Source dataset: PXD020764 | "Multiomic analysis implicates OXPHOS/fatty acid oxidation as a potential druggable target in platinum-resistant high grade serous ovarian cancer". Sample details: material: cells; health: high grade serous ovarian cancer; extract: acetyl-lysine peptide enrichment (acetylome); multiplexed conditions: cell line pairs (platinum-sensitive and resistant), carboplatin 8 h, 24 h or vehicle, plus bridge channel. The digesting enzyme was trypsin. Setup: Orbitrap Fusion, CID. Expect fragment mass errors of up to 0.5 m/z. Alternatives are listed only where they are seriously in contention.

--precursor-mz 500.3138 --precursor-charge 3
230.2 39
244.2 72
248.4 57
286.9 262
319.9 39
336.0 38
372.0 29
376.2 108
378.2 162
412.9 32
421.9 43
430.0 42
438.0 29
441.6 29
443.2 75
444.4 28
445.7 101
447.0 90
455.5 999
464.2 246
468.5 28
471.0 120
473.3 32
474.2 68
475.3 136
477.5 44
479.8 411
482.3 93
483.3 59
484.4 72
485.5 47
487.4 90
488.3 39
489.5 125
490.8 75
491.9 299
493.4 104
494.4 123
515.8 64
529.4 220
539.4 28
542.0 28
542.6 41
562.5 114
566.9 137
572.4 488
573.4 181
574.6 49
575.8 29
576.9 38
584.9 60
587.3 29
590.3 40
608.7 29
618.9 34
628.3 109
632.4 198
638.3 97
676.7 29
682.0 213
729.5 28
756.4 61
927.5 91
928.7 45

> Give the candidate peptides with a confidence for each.
[TMT6plex]-ETLPSK[Acetyl]PVK[TMT6plex] (0.90)

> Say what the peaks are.
286.9,y3²⁺
376.2,y1
455.5,b6-H2O²⁺ or y6-NH3²⁺
464.2,b6²⁺ or y6²⁺
475.3,y2
494.4,parent-H2O³⁺
562.5,b8²⁺
572.4,y3
927.5,b6
928.7,b6 13C

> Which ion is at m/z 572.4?
The peak at m/z 572.4 comes from y3, that is, the last 3 residues (PVK), charge 1+.

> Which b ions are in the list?
b6 and b8.